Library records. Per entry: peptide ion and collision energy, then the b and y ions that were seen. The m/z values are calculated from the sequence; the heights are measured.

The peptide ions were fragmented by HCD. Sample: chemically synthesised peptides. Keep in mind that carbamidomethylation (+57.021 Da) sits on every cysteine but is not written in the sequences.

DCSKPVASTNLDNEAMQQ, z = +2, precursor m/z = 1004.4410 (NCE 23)
147.076,0.27 "y1";275.135,1.00 "y2";276.065,0.09 "b2";363.097,0.14 "b3";406.175,0.66 "y3";477.213,0.31 "y4";491.192,0.13 "b4";588.245,0.03 "b5";
606.255,0.10 "y5";687.313,0.39 "b6";701.817,0.04 "b13 2+";720.298,0.12 "y6";758.350,0.41 "b7";766.338,0.38 "b14 2+";801.857,0.54 "b15 2+";823.396,0.02 "y15 2+";
835.325,0.12 "y7";845.382,0.20 "b8";866.912,0.10 "y16 2+";867.377,0.28 "b16 2+";931.406,0.61 "b17 2+";946.430,0.14 "b9";948.409,0.08 "y8";1060.473,0.16 "b10";
1062.452,0.05 "y9";1163.500,0.03 "y10";1173.557,0.26 "b11";1250.532,0.09 "y11";1288.584,0.17 "b12";1321.569,0.07 "y12";1402.627,0.08 "b13";1517.690,0.07 "y14";
1531.669,0.09 "b14";1602.706,0.05 "b15"

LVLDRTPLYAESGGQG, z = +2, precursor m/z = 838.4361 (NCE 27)
204.098,0.35 "y2";213.160,0.32 "b2";261.119,0.17 "y3";318.141,0.19 "y4";326.244,0.04 "b3";405.173,0.44 "y5";441.271,0.03 "b4";454.782,0.02 "b8 2+";
534.215,0.22 "y6";536.313,0.13 "b9 2+";571.832,0.19 "b10 2+";597.372,0.18 "b5";605.253,0.30 "y7";636.353,0.18 "b11 2+";679.869,0.09 "b12 2+";698.420,0.49 "b6";
708.380,0.05 "b13 2+";732.360,0.03 "y14 2+";736.891,0.09 "b14 2+";768.316,0.21 "y8";795.472,0.04 "b7";800.920,0.07 "b15 2+";881.400,0.01 "y9";908.556,0.72 "b8";
978.453,0.18 "y10";1071.620,0.98 "b9";1079.500,0.03 "y11";1142.657,0.67 "b10";1235.601,0.04 "y12";1271.699,1.00 "b11";1350.628,0.11 "y13";1358.731,0.37 "b12";
1415.753,0.27 "b13";1463.713,0.14 "y14";1472.774,0.37 "b14"

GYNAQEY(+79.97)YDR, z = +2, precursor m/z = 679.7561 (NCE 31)
175.119,0.34 "y1";221.092,0.42 "b2";290.146,0.11 "y2";335.135,0.46 "b3";406.172,0.25 "b4";453.209,0.25 "y3";477.174,0.09 "y6 2+";512.692,0.05 "y7 2+";
534.231,0.02 "b5";569.714,0.02 "y8 2+";696.239,0.62 "y4";825.281,1.00 "y5";953.340,0.16 "y6";1024.377,0.90 "y7";1138.420,0.39 "y8"